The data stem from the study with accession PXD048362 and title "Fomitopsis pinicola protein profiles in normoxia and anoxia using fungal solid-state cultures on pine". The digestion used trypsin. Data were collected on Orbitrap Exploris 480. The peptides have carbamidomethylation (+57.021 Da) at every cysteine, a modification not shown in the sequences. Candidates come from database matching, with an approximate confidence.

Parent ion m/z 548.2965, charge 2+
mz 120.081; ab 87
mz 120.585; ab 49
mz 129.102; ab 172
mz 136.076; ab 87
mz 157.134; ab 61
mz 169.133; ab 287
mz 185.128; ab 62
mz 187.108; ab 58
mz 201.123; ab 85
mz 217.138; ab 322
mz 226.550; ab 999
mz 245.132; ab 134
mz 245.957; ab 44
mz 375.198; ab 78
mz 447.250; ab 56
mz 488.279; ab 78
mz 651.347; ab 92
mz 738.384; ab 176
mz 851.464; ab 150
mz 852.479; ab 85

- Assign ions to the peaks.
  a2 (217.138); y7 (738.384); y1-H2O (129.102); y8 (851.464); b2 (245.132); y6 (651.347); Y immonium (136.076); y4 (375.198); y5 (488.279)

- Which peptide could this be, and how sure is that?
  LMISYLGGNK, confident

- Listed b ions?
  b2.